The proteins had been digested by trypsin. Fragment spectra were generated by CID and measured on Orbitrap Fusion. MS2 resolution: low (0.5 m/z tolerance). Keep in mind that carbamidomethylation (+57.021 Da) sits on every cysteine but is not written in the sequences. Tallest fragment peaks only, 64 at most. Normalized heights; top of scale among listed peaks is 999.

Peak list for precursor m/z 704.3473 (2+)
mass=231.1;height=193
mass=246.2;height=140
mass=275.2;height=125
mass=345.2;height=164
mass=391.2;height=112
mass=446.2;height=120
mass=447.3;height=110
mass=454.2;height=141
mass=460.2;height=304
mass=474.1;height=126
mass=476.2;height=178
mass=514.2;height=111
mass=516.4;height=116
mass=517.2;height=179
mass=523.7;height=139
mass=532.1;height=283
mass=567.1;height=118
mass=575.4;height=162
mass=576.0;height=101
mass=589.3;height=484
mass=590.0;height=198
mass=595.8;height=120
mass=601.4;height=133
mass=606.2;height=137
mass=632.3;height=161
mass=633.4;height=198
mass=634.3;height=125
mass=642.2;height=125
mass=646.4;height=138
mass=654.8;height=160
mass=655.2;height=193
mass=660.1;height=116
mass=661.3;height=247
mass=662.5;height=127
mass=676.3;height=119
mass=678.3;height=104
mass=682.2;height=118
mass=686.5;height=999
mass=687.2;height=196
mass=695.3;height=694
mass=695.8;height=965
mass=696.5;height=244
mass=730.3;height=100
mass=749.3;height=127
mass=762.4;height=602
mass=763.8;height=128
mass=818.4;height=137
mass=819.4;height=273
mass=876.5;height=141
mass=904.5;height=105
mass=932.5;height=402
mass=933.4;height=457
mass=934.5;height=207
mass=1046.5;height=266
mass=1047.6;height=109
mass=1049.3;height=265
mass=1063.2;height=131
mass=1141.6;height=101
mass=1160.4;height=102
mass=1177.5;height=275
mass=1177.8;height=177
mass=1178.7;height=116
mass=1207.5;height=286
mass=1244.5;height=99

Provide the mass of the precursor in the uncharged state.
Neutral mass: 1406.680 Da; formula: (m/z − 1.00728) × 2.

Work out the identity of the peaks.
275.2  y2 +KK
532.1  y4 +EQ
661.3  y5 +E
762.4  y6 +T
932.5  y8 +GI
1046.5  y9 +N
1177.5  y10 +M
589.3  y10++
654.8  y11++ +M
231.1  b2 +VM
476.2  b4 +MN
646.4  b6 +GI
876.5  b8 +TE
730.3  b7-NH3
1244.5  b11-NH3
695.3  parent-H2O++
1047.6  y9 M+1

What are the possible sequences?
VMMNGITEEQKK 0.99